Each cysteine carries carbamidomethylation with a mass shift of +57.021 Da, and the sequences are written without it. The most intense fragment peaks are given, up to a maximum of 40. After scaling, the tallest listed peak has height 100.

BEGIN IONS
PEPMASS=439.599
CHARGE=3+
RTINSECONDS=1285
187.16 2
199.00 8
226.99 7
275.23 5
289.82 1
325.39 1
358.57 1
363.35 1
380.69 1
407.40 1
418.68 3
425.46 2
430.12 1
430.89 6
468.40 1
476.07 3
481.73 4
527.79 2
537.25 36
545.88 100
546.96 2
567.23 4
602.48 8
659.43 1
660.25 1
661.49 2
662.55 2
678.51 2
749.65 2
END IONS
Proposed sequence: LIQLVTATSDKK (prob. 99%)
Elemental formula: C58H105N15O19
Monoisotopic mass: 1315.7711 Da
Bond coverage: 5 of 11
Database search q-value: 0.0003
Protein: Phosphoenolpyruvate-protein phosphotransferase (ptsI, A0A1F2PG68)
Protein positions: 484-495
Organism: Acetobacterium wieringae
Observed mass: 1315.775 Da
Fragment assignments: y2 (275.23) | y9++ (481.73) | y10++ (545.88) | y11++ (602.48) | b2 (226.99) | b5 (567.23) | a2 (199.00) | y10-NH3++ or y10-H2O++ (537.25)

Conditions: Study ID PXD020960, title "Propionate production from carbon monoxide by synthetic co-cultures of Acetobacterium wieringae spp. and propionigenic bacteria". Organisms in this study: Acetobacterium wieringae and Anaerotignum neopropionicum DSM 3847. Cell pellets lysed in SDS buffer with sonication; 60 µg protein run shortly on SDS-PAGE, lane cut into four slices, reduced, alkylated, in-gel trypsin digested, C18 cleanup; nanoLC C18 reversed phase, LTQ-Orbitrap XL positive mode, data-dependent CID MS/MS, label-free quantitation. Cleaved with trypsin. Fragmentation type: CID. MS2 resolution: low (0.5 m/z tolerance).